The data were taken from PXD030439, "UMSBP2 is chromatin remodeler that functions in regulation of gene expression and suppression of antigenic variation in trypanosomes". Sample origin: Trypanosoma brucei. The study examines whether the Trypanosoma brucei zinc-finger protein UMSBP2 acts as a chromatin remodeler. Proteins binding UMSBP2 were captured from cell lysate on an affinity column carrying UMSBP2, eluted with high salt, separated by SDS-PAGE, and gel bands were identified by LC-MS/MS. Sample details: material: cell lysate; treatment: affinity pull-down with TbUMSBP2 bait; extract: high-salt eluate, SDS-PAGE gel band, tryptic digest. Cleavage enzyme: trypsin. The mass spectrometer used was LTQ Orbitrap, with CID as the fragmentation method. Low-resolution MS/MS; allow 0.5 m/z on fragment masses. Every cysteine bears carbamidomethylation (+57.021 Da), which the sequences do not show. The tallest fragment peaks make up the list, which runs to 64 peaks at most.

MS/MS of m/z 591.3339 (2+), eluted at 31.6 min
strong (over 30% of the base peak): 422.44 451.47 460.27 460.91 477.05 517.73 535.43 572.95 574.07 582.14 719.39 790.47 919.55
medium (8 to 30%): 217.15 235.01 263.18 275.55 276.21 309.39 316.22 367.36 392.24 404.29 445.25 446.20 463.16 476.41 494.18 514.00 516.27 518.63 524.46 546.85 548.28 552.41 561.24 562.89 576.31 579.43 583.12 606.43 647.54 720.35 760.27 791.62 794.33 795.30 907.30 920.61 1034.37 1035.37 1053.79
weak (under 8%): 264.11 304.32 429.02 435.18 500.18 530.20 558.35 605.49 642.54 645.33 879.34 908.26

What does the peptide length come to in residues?
Residues: 10.

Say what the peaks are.
y8²⁺ = 460.27; y6 = 719.39; prec-H2O²⁺ = 582.14; y7 = 790.47; y8 = 919.55; y4 = 535.43; y9²⁺ = 517.73; y3 = 422.44; b9 = 1035.37; b2 = 263.18; y8 13C = 920.61; b5 = 576.31; b3 = 392.24; y7 13C = 791.62; b4 = 463.16; b7 = 760.27; y6 13C = 720.35; b4-H2O = 445.25; y5 = 606.43; y9 = 1034.37; y3-H2O = 404.29; a2 = 235.01; b8 = 907.30; b5-H2O = 558.35; a8 = 879.34; b8 13C = 908.26; a4 = 435.18

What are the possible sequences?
{"FDEAIALFKK": "high, 99%"}

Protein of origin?
Stress-induced protein sti1, putative (Tb05.26K5.210, Q57ZX0), residues 318 to 327.